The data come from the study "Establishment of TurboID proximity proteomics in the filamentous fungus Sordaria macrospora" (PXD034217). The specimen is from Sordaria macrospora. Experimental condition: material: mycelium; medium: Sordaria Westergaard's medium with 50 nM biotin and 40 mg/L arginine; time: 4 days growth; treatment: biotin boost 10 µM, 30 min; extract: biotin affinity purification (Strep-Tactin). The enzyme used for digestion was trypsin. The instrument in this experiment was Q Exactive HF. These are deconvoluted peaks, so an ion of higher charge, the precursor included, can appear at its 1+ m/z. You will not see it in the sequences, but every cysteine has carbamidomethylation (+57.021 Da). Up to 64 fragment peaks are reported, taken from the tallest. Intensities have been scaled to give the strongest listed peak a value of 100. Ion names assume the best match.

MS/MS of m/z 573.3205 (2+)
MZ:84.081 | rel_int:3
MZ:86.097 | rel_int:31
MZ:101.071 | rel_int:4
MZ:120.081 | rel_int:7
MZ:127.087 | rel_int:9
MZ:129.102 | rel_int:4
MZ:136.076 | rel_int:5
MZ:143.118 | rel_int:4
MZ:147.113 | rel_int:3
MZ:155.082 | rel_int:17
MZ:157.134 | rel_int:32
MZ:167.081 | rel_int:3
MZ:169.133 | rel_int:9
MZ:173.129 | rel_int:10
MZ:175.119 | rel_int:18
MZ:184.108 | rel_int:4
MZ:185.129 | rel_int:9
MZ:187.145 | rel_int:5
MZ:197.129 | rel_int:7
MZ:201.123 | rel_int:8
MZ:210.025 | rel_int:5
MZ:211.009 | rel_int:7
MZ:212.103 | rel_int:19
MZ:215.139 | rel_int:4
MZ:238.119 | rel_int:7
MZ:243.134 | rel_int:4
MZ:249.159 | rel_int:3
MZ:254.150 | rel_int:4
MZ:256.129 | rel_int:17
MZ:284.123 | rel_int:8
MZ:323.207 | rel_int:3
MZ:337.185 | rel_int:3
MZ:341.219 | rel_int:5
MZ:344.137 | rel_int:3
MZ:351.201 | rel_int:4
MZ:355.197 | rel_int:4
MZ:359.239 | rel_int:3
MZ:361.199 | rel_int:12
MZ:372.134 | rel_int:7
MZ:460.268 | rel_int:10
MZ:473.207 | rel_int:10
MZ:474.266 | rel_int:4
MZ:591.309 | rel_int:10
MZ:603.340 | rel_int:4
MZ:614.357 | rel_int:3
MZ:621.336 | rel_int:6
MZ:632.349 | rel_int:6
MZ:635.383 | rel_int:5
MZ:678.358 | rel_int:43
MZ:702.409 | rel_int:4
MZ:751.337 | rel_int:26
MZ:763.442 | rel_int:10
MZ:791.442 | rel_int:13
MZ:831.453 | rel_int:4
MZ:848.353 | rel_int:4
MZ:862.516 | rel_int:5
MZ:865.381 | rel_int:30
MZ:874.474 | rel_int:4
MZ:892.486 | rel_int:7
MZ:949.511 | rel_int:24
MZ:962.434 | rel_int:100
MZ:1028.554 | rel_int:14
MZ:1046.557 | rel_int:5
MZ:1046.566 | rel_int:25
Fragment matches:
86.097: imm(L/I)
101.071: imm(Q)
127.087: a_2
136.076: imm(Y)
155.082: b_2
175.119: y_1
256.129: a_3
284.123: b_3
359.239: y_3
635.383: y_5
763.442: y_6
862.516: y_7
Suggested sequence: GPEVQYLALR (almost certain, 99%)
Formula: C52H84N14O15; Calculated monoisotopic mass: 1144.6241 Da; Precursor error: +2.1 ppm; Intensity explained: 19%; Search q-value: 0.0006; Source protein: AP complex subunit beta (SMACR_07169, A0A8S8ZS10); Residues: 310-319; Observed mass: 1144.626 Da; Order taken from the database: G1-P2, Y6-L7, A8-L9